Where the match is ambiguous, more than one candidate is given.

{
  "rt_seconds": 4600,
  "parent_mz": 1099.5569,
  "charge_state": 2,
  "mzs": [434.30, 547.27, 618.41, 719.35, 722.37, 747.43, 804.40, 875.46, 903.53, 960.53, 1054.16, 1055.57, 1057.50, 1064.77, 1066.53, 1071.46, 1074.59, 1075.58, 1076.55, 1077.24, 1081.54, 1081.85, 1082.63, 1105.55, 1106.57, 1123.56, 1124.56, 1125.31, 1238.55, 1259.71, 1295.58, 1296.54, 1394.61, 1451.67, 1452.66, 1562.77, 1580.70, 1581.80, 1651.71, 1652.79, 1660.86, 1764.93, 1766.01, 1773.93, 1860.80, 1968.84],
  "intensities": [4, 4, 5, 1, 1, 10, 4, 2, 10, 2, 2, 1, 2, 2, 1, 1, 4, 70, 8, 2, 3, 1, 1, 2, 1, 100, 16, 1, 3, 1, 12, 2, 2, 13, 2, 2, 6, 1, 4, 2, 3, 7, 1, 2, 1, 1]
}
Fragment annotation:
434.30  b1
547.27  b2
618.41  b3
722.37  y6
747.43  b4
804.40  b5
903.53  b6
960.53  b7
1057.50  b8-H2O
1075.58  b8
1076.55  b8 iso1
1105.55  y10-H2O
1123.56  y10
1124.56  y10 iso1
1238.55  y11
1259.71  b10
1295.58  y12
1296.54  y12 iso1
1394.61  y13
1451.67  y14
1452.66  y14 iso1
1562.77  y15-H2O
1580.70  y15
1581.80  y15 iso1
1651.71  y16
1652.79  y16 iso1
1660.86  b14
1764.93  y17
1766.01  y17 iso1
1773.93  b15
Potential peptides:
1) [TMTpro]-ELAEGVGDPSGC[Carbamidomethyl]ALLSYR, 99%
PTMs: a TMTpro tag on the N-terminus and carbamidomethylation on C12 | Precursor error: -0.8 ppm | Explained intensity: 92% | Cleavages seen: 12 of 17 | Order not shown by the fragments: P9-S10, G11-C12, A13-L14, S16-R18

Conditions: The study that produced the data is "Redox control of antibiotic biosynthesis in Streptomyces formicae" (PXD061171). Sample source (organism): Streptomyces formicae. Sample conditions: material: whole-cell biomass; medium: SFM agar; time: 5 days growth. Digestion enzyme: trypsin. Recorded with CID fragmentation (instrument: Orbitrap Eclipse). The fragment scans are low resolution (about ±0.5 m/z).